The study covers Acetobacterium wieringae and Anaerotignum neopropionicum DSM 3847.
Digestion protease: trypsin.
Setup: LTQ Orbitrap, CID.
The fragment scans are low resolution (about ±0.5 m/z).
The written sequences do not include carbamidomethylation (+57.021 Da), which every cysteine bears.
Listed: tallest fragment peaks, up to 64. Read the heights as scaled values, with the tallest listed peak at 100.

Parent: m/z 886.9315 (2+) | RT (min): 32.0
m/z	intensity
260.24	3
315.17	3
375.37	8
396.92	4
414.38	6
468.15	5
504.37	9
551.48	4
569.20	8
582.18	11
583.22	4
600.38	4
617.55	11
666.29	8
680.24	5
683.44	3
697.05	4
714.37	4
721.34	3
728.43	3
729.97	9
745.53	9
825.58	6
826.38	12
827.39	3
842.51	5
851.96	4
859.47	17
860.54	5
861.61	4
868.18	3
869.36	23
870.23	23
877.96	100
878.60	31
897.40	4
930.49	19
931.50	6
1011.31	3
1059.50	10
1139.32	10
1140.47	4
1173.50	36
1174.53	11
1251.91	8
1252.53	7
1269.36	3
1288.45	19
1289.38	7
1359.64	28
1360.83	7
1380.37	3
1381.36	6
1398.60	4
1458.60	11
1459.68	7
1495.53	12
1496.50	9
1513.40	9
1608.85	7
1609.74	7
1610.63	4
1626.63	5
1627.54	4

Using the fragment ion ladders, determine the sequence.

The precursor ion (m/z 886.9315, charge 2+) has a neutral mass of 1771.848 Da.

For the y series, read from the C-terminus and start from water plus a proton (19.018):
y2 260.24: +241.22 = a gap (could be K/Q + L/I, in either order)
y3 375.37: +115.13 = D
y4 504.37: +129.00 = E
y5 617.55: +113.18 = L/I
y6 745.53: +127.98 = K/Q
y7 859.47: +113.94 = N
y8 930.49: +71.02 = A
y9 1059.50: +129.01 = E
y10 1173.50: +114.00 = N
y11 1288.45: +114.95 = D
y12 1359.64: +71.19 = A
y13 1458.60: +98.96 = V
Final y -> MH+: 314.26 = a gap (could be K/Q + W, in either order)

Start at 1.007 (a proton) and follow the b series from the N-terminus:
b2 315.17: +314.16 = a gap (could be K/Q + W, in either order)
b3 414.38: +99.21 = V
b? 714.37: +299.99 = a gap (could be H + Y, or N + W, in either order)
b? 1398.60: +684.23 = a gap of unknown composition
Remainder from the last b ion to MH+ minus water: 356.25 = a gap of unknown composition

From these steps alone: (314.16 Da)VADNEAN(K/Q)LED(241.22 Da). L stands for leucine or isoleucine, which have the same mass.

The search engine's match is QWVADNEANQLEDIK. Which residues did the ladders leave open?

QW weighs 314.138, for the gap of 314.16.
IK weighs 241.179, for the gap of 241.22.
Its calculated mass is 1771.838 Da, and the precursor gives 1771.848.

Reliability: 0.99
Peak annotations:
260.24: y2 +IK
375.37: y3 +D
504.37: y4 +E
617.55: y5 +L
745.53: y6 +Q
859.47: y7 +N
930.49: y8 +A
1059.50: y9 +E
1173.50: y10 +N
1288.45: y11 +D
1359.64: y12 +A
680.24: y12++
1458.60: y13 +V
729.97: y13++
315.17: b2 +QW
414.38: b3 +V
714.37: b6 +ADN
1398.60: b12
728.43: y6-NH3
842.51: y7-NH3
468.15: b4-NH3
582.18: b5-H2O
826.38: b7-NH3
897.40: b8-NH3
1011.31: b9-NH3
1139.32: b10-NH3
1252.53: b11-NH3
1495.53: b13-H2O
1608.85: b14-H2O
877.96: precursor-H2O++
827.39: b7-NH3 iso1
860.54: y7 iso1
931.50: y8 iso1
1140.47: b10-NH3 iso1
1174.53: y10 iso1
1289.38: y11 iso1
1360.83: y12 iso1
1459.68: y13 iso1
1496.50: b13-H2O iso1